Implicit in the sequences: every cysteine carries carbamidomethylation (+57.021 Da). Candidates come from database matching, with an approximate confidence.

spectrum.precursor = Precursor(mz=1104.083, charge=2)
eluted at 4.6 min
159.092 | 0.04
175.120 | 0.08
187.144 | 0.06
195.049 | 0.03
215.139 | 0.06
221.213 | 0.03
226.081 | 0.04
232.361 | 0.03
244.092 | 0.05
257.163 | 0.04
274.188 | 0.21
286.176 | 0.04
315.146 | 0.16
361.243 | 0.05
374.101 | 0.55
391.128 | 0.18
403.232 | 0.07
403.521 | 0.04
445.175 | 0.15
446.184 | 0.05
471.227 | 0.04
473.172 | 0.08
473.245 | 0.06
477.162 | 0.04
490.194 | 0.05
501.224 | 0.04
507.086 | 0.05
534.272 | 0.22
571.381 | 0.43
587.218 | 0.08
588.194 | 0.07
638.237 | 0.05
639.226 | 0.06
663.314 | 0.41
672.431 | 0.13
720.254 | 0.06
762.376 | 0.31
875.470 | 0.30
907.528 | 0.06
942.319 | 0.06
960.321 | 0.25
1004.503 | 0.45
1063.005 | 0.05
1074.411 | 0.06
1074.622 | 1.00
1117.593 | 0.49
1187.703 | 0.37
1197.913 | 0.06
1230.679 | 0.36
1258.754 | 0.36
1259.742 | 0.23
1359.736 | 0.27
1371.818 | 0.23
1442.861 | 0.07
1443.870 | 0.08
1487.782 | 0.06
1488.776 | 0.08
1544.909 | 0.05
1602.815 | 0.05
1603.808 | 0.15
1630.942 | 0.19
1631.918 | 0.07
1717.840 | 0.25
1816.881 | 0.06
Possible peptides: {"WAGMMSTALALPASFTPLTLK": "98%"}
Molecular formula: C102H163N23O27S2; Monoisotopic mass: 2206.1530 Da; Intensity explained: 33%; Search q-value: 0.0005; Observed mass: 2206.151 Da
Marked peaks: y10+ 1074.622, y5+ 571.381, y11+ 1187.703, y12+ 1258.754, y13+ 1371.818, y16+ 1630.942, b3+ 315.146, y6+ 672.431, y14+ 13C 1443.870, y14+ 1442.861, b4+ 446.184, y3+ 361.243, internal TAL 286.176, imm W 159.092
Another precursor seems to contribute: QDM(+15.99)VDDQELLELVEMEVR [z=2] - y1+ 175.120, b2+ 244.092, y2+ 274.188, b3+ 391.128, y3+ 403.232, b4+ 490.194, y4+ 534.272, y5+ 663.314, b6+ 720.254, y6+ 762.376, y7+ 875.470, y8+ 1004.503, y9+ 1117.593, y10+ 1230.679, y12+ 1487.782, y14+ 1717.840

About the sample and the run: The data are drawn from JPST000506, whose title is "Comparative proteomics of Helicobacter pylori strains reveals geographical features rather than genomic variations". The digesting enzyme was trypsin.